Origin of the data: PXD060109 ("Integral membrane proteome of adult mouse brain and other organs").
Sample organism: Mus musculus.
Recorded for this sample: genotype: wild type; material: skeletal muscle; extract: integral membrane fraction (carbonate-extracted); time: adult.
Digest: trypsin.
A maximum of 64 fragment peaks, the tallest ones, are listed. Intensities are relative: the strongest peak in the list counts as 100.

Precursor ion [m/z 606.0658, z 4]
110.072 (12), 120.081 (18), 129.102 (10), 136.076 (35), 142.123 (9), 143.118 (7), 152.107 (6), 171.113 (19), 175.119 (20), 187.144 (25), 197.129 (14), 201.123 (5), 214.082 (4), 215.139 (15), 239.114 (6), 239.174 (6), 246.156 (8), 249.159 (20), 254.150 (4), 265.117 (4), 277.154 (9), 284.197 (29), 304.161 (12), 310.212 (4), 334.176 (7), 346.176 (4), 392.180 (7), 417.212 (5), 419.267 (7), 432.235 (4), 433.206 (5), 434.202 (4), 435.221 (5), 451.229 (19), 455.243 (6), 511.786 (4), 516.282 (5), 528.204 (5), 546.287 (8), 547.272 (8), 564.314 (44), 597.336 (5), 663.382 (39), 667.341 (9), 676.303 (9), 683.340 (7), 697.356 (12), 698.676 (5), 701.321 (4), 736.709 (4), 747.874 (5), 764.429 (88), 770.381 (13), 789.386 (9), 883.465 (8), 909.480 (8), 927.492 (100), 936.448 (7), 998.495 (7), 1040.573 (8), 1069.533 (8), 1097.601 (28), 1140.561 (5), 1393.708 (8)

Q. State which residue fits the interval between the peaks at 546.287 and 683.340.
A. The residue mass of histidine (H) is 137.059, which matches the gap of 137.053.

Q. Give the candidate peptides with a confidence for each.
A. LTLYDIAHTPGVAADLSHIET[Formyl]R, fairly high

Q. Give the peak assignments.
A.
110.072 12 H immonium
120.081 18 ?
129.102 10 ?
136.076 35 Y immonium
142.123 9 ?
143.118 7 VA-CO internal
152.107 6 ?
171.113 19 VA internal
175.119 20 y1
187.144 25 a2
197.129 14 b2-H2O
201.123 5 LS internal
214.082 4 ?
215.139 15 b2
239.114 6 HT internal
239.174 6 ?
246.156 8 ?
249.159 20 LY-CO internal
254.150 4 PGV internal
265.117 4 ?
277.154 9 LY internal
284.197 29 ?
304.161 12 y2
310.212 4 b3-H2O
334.176 7 ?
346.176 4 ?
392.180 7 LYD internal
417.212 5 ?
419.267 7 ?
432.235 4 ?
433.206 5 y3
434.202 4 ?
435.221 5 ?
451.229 19 ?
455.243 6 b8-H2O^2
511.786 4 ?
516.282 5 ?
528.204 5 ?
546.287 8 y4
547.272 8 ?
564.314 44 ?
597.336 5 ?
663.382 39 ?
667.341 9 ?
676.303 9 ?
683.340 7 y5
697.356 12 y13^2
698.676 5 y19^3
701.321 4 ?
736.709 4 ?
747.874 5 y14^2
764.429 88 ?
770.381 13 y6
789.386 9 ?
883.465 8 y7
909.480 8 b8-H2O
927.492 100 b8
936.448 7 ?
998.495 7 y8
1040.573 8 ?
1069.533 8 y9
1097.601 28 ?
1140.561 5 y10
1393.708 8 y13

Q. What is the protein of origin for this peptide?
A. Malate dehydrogenase, mitochondrial (Mdh2, P08249), residues 53 to 74.

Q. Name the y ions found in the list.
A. y1, y2, y3, y4, y5, y6, y7, y8, y9, y10, y13, y14 and y19.

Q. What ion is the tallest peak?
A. At m/z 927.492 the ion is b8, which denotes the first 8 residues (LTLYDIAH), charge 1+.

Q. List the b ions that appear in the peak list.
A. b2 and b8.